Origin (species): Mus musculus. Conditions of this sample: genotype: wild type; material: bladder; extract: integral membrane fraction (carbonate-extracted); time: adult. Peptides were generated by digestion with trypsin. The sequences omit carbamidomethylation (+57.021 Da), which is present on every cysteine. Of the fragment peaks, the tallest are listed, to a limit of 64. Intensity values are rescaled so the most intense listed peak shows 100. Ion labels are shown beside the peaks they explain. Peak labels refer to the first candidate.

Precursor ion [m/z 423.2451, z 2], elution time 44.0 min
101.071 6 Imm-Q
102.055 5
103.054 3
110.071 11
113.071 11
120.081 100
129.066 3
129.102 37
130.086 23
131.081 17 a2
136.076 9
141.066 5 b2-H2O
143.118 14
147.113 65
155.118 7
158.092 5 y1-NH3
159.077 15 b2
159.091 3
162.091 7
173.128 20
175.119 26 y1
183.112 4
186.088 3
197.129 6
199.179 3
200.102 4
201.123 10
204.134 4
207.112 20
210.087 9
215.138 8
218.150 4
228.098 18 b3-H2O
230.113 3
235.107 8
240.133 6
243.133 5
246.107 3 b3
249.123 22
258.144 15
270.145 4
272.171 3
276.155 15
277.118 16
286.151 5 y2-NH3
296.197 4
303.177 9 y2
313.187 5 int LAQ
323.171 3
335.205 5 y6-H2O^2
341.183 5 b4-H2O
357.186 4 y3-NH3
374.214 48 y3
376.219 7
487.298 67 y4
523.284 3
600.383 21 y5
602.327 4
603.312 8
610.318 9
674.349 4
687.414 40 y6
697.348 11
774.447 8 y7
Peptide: ASSLLAQR
ID confidence: 0.99
Other candidates: n/a
Modified residues: none | Molecular formula: C35H64N12O12 | Calculated mass: 844.4767 Da | Matched intensity: 36% | Bonds covered: 7 of 7 | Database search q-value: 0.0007 | Protein match: Etoposide-induced protein 2.4 (Ei24, Q61070) | Position in protein: 45-52 | Observed mass: 844.476 Da | Order not fixed by the main ion series: none